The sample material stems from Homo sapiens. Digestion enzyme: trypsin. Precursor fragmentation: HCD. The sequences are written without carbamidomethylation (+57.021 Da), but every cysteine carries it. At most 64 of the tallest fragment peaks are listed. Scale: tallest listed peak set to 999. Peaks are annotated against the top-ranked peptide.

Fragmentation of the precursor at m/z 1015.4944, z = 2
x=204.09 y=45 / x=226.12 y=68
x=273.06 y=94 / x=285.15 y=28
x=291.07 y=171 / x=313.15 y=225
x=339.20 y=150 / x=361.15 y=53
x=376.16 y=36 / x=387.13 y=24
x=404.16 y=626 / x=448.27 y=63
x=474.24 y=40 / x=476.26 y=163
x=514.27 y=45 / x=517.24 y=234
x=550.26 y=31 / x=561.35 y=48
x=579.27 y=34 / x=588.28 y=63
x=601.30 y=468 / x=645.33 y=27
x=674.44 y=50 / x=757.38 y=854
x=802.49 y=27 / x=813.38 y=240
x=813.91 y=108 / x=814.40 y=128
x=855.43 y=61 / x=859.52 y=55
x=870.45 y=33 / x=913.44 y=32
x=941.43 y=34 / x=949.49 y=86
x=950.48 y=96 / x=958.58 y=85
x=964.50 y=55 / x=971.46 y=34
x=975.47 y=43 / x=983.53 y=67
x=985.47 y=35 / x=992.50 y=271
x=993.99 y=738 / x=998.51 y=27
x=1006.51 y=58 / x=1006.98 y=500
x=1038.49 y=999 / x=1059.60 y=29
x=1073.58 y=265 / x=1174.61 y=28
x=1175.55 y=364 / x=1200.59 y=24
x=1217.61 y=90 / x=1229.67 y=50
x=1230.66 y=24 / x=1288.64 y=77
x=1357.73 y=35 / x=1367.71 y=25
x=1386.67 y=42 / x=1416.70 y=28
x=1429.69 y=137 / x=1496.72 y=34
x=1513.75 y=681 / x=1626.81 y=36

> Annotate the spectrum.
y(5) at 514.27; y(6) +S at 601.30; y(8) +PD at 813.38; y(10) +PQ at 1038.49; y(11) +H at 1175.55; y(11)++ at 588.28; y(12) +L at 1288.64; y(13) +Q at 1416.70; y(14) +P at 1513.75; y(14)++ at 757.38; y(15) +L at 1626.81; y(15)++ at 813.91; y(16)++ +L at 870.45; y(17)++ +C at 950.48; b(2) +[+43.0058]-SC at 291.07; b(3) +L at 404.16; b(4) +L at 517.24; b(7) +PQL at 855.43; b(8) +H at 992.50; b(10) +PQ at 1217.61; b(12) +PD at 1429.69; y(11)-H2O++ at 579.27; y(14)-NH3 at 1496.72; b(2)-H2O at 273.06; b(8)-NH3 at 975.47; b(10)-NH3 at 1200.59; a(3) at 376.16; a(8) at 964.50; precursor-NH3++ at 1006.98; PQ internal at 226.12; LPQ internal at 339.20; PQLH internal at 476.26

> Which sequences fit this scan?
[+43.0058]-SCLLPQLHPQPDSGPQGR 0.99